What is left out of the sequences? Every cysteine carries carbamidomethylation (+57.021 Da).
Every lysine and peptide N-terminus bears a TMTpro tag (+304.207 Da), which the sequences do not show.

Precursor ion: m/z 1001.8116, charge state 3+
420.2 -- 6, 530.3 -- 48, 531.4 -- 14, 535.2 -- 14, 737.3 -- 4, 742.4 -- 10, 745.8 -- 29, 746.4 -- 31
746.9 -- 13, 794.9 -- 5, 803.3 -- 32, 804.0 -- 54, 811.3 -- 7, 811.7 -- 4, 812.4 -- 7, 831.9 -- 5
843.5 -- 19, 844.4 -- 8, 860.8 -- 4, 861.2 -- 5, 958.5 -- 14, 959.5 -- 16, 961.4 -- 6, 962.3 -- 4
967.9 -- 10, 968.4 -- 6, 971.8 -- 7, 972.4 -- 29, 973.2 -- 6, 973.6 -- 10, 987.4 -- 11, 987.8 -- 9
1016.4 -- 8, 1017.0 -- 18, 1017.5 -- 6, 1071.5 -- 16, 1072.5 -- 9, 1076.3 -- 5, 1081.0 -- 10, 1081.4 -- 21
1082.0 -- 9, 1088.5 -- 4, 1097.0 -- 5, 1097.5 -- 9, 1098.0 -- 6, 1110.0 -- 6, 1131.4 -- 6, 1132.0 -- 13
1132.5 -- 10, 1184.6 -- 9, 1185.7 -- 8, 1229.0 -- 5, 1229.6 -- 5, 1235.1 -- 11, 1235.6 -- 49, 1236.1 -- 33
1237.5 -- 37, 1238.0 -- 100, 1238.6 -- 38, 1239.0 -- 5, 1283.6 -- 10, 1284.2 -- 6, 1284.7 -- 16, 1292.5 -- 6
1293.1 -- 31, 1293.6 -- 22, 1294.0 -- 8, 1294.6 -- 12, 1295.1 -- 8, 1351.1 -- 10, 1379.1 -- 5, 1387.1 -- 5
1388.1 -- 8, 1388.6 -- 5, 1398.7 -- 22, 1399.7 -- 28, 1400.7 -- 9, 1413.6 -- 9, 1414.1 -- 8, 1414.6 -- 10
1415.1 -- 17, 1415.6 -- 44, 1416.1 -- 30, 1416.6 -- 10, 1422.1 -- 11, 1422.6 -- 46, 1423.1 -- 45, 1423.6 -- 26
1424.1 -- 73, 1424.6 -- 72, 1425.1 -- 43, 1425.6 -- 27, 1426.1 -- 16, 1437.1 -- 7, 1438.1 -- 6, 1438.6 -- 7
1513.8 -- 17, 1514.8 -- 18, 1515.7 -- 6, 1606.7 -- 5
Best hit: DDFEFILVDDCSRDETPDILER [99%]
Formula: C123[13C]7H200N30[15N]2O47S
Matched intensity: 35%
Cleavages seen: 15 of 21
Source protein: Putative glycosyltransferase (KY5_4995c, A0A291QEX9)
Species: Streptomyces formicae
Measured neutral mass: 3002.413 Da
Peaks accounted for: 1238.0 = b18^2, 530.3 = y4, 1415.6 = b21^2, 803.3 = y13^2, 1293.1 = y21^2, 972.4 = y8, 745.8 = y12^2, 1398.7 = b9, 1081.4 = b15^2, 843.5 = y7, 1514.8 = b10 iso1, 1513.8 = b10, 1071.5 = b6, 535.2 = b2, 531.4 = y4 iso1, 958.5 = b5, 1132.0 = b16^2, 1235.1 = y20^2, 1351.1 = b20^2, 742.4 = y6, 1283.6 = b8, 1184.6 = b7, 1072.5 = b6 iso1, 1097.5 = y18^2, 844.4 = y7 iso1, 1185.7 = b7 iso1, 1016.4 = b14^2, 811.3 = b4, 420.2 = b1, 860.8 = y14^2

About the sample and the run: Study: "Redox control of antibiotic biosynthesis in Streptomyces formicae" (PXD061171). The sample comes from Streptomyces formicae. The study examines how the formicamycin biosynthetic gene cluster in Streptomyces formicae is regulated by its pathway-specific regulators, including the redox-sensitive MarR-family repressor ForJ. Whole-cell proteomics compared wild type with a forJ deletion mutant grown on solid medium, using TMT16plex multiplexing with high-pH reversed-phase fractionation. Recorded for this sample: material: whole-cell biomass; medium: SFM agar; time: 5 days growth. Digestion of the proteins employed trypsin. Spectra were acquired by CID fragmentation; the instrument was Orbitrap Eclipse. Expect fragment mass errors of up to 0.5 m/z.